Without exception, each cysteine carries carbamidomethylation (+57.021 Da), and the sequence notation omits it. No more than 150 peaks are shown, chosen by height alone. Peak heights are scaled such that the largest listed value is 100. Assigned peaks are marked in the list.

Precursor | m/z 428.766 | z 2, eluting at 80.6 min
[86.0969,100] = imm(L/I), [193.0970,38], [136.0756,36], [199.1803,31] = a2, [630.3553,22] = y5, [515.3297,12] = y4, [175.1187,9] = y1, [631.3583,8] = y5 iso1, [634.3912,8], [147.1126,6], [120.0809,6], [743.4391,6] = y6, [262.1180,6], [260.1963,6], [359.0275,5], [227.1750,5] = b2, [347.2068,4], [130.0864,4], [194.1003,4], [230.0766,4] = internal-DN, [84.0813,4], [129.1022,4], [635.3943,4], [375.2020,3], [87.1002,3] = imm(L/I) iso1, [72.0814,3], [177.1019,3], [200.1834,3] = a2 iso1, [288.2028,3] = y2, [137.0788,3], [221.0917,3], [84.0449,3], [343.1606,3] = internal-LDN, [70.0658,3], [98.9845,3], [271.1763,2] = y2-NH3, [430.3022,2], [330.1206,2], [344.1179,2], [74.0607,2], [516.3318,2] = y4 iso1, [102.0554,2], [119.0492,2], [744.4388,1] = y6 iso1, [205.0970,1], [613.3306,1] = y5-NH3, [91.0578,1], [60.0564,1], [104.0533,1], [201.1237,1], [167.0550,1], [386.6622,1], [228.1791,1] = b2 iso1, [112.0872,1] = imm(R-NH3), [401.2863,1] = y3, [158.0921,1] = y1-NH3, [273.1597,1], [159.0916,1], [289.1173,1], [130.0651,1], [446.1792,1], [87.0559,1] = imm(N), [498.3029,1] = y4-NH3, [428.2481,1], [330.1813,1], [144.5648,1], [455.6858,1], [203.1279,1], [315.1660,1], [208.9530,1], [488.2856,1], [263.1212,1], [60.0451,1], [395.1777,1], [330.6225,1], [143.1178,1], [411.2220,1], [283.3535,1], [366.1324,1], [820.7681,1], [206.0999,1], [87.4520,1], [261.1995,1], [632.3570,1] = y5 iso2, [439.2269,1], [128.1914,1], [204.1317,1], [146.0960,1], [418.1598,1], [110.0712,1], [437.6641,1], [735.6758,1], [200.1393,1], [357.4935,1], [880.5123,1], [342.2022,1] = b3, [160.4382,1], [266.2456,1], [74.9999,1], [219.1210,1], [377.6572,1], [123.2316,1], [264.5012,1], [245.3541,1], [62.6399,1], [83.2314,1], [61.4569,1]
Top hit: LLDNILR
P(correct): 0.98
Modifications: none
Formula: C38H69N11O11
Monoisotopic mass: 855.5178 Da
Observed mass: 855.517 Da

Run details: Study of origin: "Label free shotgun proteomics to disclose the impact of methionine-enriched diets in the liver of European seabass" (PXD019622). Sample from Dicentrarchus labrax. Sample conditions: material: liver; time: 85 days of feeding. Proteins were cut into peptides with trypsin. Recorded on Q Exactive.